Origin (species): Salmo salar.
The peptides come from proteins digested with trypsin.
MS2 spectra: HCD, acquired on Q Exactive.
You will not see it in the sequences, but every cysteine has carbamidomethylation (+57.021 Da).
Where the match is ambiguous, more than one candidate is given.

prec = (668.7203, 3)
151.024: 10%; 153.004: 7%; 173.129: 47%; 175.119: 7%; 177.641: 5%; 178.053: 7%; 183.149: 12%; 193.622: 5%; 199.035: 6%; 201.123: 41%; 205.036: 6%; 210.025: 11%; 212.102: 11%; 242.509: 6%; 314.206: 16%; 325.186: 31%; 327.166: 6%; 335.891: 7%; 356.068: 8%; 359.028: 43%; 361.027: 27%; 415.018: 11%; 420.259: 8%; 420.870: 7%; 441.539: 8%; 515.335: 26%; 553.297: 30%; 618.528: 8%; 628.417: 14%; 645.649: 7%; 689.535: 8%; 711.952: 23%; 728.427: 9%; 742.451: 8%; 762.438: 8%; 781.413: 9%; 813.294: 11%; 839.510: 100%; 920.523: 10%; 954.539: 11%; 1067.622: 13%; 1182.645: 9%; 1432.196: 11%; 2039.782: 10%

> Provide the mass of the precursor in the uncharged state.
First m/z − 1.00728, then × 3: 2003.139 Da.

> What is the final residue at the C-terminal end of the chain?
The residue is arginine (R).

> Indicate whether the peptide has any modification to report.
No.

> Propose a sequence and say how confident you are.
SLLAPLNLDIDPNIQIVR
Conf.: very high, 99%

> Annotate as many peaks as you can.
y1+: 175.12
y4+: 515.34
y5+: 628.42
y6+: 742.45
y7+: 839.51
y7++: 420.26
y8+: 954.54
y9+: 1067.62
y10+: 1182.65
b2+: 201.12
b3+: 314.21
a2+: 173.13
internal PN: 212.10
internal PLN: 325.19
internal PLNLD: 553.30

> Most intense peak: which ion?
m/z 839.510 = y7+; the last 7 residues (PNIQIVR), charge 1+.